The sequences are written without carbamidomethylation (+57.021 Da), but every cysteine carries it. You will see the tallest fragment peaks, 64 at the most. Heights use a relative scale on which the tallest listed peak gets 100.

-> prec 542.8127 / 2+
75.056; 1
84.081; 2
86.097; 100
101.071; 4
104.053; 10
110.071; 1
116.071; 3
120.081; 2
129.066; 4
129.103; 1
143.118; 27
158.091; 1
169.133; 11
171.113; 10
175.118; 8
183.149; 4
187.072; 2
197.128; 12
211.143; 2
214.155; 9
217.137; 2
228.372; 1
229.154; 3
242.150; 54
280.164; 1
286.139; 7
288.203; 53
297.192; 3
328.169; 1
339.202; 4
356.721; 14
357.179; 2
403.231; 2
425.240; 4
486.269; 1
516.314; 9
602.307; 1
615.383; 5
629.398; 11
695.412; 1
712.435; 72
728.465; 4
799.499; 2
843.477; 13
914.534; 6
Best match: GAIMPVIDLR
Confidence: firm, 99%
Not ruled out: -
PTMs: none
Calculated monoisotopic mass: 1083.6111 Da
Mass error: -0.2 ppm
Intensity explained: 79%
Species: Caulobacter vibrioides
Ion assignments: 175.118 y1; 288.203 y2; 403.231 y3; 516.314 y4; 615.383 y5; 712.435 y6; 356.721 y6++; 843.477 y7; 129.066 b2; 242.150 b3; 158.091 y1-NH3; 695.412 y6-NH3; 101.071 a2; 214.155 a3; 169.133 internal PV-CO; 197.128 internal PV; 328.169 internal MPV; 425.240 internal PVID; 86.097 L/I immonium; 104.053 M immonium

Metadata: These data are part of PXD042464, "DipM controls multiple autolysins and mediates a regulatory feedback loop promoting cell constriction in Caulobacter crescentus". Sample from Caulobacter vibrioides. The sample: strain: NA1000 derivative; material: cells; extract: anti-FLAG co-immunoprecipitation after formaldehyde crosslinking. Digested with trypsin. Fragment spectra were generated by HCD and measured on Q Exactive Plus.